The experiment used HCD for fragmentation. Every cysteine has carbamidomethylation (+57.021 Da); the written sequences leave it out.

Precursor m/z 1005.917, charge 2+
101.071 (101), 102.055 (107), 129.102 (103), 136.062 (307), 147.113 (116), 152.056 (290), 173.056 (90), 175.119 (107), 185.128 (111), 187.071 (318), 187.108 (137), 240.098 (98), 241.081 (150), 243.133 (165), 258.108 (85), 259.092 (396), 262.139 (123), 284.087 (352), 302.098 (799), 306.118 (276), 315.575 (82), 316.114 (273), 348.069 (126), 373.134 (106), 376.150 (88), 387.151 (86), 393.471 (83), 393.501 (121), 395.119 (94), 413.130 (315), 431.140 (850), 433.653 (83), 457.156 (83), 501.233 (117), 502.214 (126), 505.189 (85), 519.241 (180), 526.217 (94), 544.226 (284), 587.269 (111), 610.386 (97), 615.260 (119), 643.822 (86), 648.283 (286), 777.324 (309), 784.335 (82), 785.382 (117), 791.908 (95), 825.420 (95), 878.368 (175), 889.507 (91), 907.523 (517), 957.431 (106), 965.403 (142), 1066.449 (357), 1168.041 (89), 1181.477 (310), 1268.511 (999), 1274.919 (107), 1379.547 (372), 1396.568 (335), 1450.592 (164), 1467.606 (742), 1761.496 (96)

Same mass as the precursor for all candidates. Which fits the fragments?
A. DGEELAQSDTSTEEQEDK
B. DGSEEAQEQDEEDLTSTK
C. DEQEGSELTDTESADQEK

Option A.

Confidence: 0.99
Matched peaks: y1 at 147.113; y2 at 262.139; y4 at 519.241; y5 at 648.283; y6 at 777.324; y7 at 878.368; y8 at 965.403; y9 at 1066.449; y10 at 1181.477; y11 at 1268.511; y12 at 1396.568; y13 at 1467.606; b2 at 173.056; b3 at 302.098; b4 at 431.140; b5 at 544.226; b6 at 615.260; y1-H2O at 129.102; y4-H2O at 501.233; y4-NH3 at 502.214; y12-NH3 at 1379.547; y13-NH3 at 1450.592; b3-H2O at 284.087; b4-H2O at 413.130; b5-H2O at 526.217; a6 at 587.269; int. LA at 185.128; int. GE at 187.071; int. EQ-H2O at 240.098; int. EE-H2O at 241.081; int. EL at 243.133; int. EQ at 258.108; int. EE at 259.092; int. GEE at 316.114; int. QED at 373.134; int. EEQ at 387.151; immonium Q at 101.071; immonium E at 102.055